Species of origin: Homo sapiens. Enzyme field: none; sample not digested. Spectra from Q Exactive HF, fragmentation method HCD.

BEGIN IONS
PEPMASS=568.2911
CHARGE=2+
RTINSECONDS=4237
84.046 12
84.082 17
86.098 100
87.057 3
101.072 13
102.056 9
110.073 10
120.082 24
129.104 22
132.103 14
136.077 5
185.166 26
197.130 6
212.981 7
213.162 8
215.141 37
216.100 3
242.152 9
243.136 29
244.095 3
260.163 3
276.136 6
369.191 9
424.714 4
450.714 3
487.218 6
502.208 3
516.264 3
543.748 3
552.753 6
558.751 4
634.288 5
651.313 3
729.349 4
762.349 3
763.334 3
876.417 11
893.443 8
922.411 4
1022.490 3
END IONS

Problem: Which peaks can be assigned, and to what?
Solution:
- 86.098: imm. L/I
- 215.141: a2
- 243.136: b2
- 120.082: imm. F
- 84.082: imm. K-NH3
- 132.103: y1
- 101.072: imm. Q
- 84.046: imm. E-H2O
- 876.417: b8
- 242.152: y2-H2O
- 102.056: imm. E
- 893.443: y8
- 276.136: int FQ
- 729.349: b7
- 1022.490: y9
- 260.163: y2

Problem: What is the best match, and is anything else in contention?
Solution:
1. LEDDKGAFQL (confident)

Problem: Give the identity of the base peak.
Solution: m/z 86.098 is imm. L/I: the immonium ion of leucine or isoleucine.

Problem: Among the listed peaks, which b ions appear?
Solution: b2, b7 and b8.

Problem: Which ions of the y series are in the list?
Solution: y1, y2, y8 and y9.